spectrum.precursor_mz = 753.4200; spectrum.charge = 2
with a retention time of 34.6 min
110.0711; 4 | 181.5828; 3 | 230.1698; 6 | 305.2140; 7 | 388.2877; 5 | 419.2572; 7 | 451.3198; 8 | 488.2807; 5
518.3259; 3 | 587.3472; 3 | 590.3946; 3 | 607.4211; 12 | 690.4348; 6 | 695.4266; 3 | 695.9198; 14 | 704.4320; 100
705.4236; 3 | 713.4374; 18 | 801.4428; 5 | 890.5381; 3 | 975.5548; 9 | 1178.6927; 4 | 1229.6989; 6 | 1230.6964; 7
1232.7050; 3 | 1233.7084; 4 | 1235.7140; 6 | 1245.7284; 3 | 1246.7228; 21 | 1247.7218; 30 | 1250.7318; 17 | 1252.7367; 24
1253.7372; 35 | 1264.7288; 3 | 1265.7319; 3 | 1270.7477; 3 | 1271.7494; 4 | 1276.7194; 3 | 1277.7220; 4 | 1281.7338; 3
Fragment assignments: 451.3198 (y1 +K(tmtpro)); 607.4211 (y2 +R); 419.2572 (b1 +(tmtpro)-N); 518.3259 (b2 +V); 590.3946 (y2-17); 705.4236 (y3-17); 890.5381 (y5-98); 587.3472 (b3-98); 801.4428 (b5-98); 704.4320 (p-98^2); 305.2140 (tag ion)
Proposed sequence: (tmtpro)-NVS(ph)VDRK(tmtpro), probability 99%
Modifications: a TMTpro tag on the N-terminus, phosphorylation on S3 and a TMTpro tag on K7; Chemical formula: C49[13C]14H111N14[15N]4O21P; Mass error: -0.4 ppm; Intensity explained: 37%; Backbone bonds with an ion: 4 of 6; From protein: RNA-binding protein, putative (PF3D7_1004400, Q8IJZ3); Position in protein: 141-147; Precursor neutral mass: 1504.825 Da; Stretches of unproven order: S3-D5

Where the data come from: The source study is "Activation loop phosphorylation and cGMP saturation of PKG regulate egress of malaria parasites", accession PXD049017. Sample from Plasmodium falciparum 3D7. Experimental condition: strain: 3D7; material: schizonts; treatment: compound 2 for 2 h then washout for 15 min; extract: phosphopeptides (SMOAC TiO2 and Fe-NTA), high pH reversed-phase fraction; tmt mix: PKG-GFP control, pkg T695A and pkg T695E lines (rapamycin treated), 3 biological x 2 technical replicates; fraction: 4. The digesting enzyme was trypsin. Measured on Orbitrap Eclipse (HCD).